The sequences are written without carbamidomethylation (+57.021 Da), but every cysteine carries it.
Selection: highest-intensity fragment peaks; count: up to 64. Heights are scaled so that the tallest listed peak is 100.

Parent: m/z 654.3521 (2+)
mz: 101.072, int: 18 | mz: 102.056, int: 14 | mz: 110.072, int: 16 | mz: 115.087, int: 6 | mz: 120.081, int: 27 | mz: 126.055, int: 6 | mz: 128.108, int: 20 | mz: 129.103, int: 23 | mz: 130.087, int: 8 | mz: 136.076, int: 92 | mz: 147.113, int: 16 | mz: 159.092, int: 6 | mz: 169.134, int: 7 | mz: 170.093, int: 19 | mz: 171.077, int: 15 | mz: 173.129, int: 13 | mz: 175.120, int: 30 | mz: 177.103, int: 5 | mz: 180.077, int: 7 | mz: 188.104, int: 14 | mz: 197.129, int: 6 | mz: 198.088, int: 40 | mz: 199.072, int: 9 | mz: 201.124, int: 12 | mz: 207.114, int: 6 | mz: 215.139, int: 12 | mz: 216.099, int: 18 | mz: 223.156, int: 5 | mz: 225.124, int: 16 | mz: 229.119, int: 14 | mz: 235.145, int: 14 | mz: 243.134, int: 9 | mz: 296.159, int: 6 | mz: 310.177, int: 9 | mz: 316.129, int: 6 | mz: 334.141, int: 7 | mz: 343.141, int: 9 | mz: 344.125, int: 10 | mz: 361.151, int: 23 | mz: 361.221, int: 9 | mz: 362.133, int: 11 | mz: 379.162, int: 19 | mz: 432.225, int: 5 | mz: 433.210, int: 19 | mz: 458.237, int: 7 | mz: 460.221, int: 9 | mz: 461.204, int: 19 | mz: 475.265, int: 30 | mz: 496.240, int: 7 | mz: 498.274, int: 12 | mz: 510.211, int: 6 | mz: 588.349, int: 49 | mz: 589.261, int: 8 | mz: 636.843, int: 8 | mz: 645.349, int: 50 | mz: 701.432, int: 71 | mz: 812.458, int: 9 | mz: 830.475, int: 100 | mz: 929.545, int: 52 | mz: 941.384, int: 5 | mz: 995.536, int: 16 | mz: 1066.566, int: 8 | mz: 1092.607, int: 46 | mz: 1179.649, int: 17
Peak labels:
| m/z | ion |
|---|---|
| 830.475 | y7 |
| 136.076 | Imm-Y |
| 701.432 | y6 |
| 929.545 | y8 |
| 645.349 | parent-H2O²⁺ |
| 588.349 | y5 |
| 1092.607 | y9 |
| 198.088 | b2-H2O |
| 475.265 | y4 |
| 175.120 | y1 |
| 361.151 | b3-H2O |
| 461.204 | b4-NH3 |
| 379.162 | b3 |
| 216.099 | b2 |
| 101.072 | a1 |
| 1179.649 | y10 |
| 225.124 | int. EL-H2O |
| 229.119 | int. VE |
| 102.056 | Imm-E |
| 188.104 | a2 |
| 201.124 | int. VE-CO |
| 215.139 | int. EL-CO |
| 362.133 | b3-NH3 |
| 812.458 | y7-H2O |
| 460.221 | b4-H2O |
| 361.221 | y3 |
| 243.134 | int. EL |
| 199.072 | b2-NH3 |
| 589.261 | b5-H2O |
| 458.237 | y4-NH3 |
Leading candidate: QSYVELLNSVR
Est. probability: 99%
Modified residues: none; Elemental formula: C57H94N16O19; Calculated mass: 1306.6881 Da; Backbone bonds with an ion: 9 of 10; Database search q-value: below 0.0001; Species: Gibberella zeae; Residues whose order the peaks leave open: S9-V10

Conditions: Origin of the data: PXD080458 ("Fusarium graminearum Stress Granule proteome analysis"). The sample material stems from Fusarium graminearum. The study characterises heat shock-induced stress granule-like structures in the wheat pathogen Fusarium graminearum, using purification followed by RNA-seq and proteomics. Proteins in the stress granule-enriched fraction were compared with whole-cell lysate under heat shock to find putative stress granule components, such as the mRNA export factor FgYra1. The sample: extract: stress granule-enriched fraction. Protein cleavage by trypsin. Acquisition instrument: Q Exactive.